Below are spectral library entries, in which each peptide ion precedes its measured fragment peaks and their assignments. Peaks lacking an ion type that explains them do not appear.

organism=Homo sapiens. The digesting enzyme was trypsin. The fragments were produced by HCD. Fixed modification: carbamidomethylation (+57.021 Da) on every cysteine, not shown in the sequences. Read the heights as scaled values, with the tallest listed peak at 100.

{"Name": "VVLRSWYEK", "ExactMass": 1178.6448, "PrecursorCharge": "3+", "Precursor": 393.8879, "Mz": [102.055, 129.102, 130.066, 130.086, 136.076, 147.113, 171.149, 199.143, 258.144, 270.193, 276.155, 357.223, 369.261, 434.719, 439.216, 482.256, 482.749, 491.260, 531.786, 540.795, 543.302, 712.328, 851.397, 868.425], "h": [14, 53, 5, 44, 30, 58, 73, 12, 25, 4, 13, 4, 4, 4, 7, 6, 4, 100, 3, 91, 15, 5, 4, 3], "assignment": ["Imm-E", "y1-H2O", "y2-NH3^2+", "y1-NH3", "Imm-Y", "y1", "a2", "b2", "y2-H2O", "int LR", "y2", "int LRS", "int VLR", "y6^2+", "y3", "y7-H2O^2+", "y7-NH3^2+", "y7^2+", "y8-H2O^2+", "y8^2+", "int LRSW", "y5", "y6-NH3", "y6"]}
Confidence: very high, 99%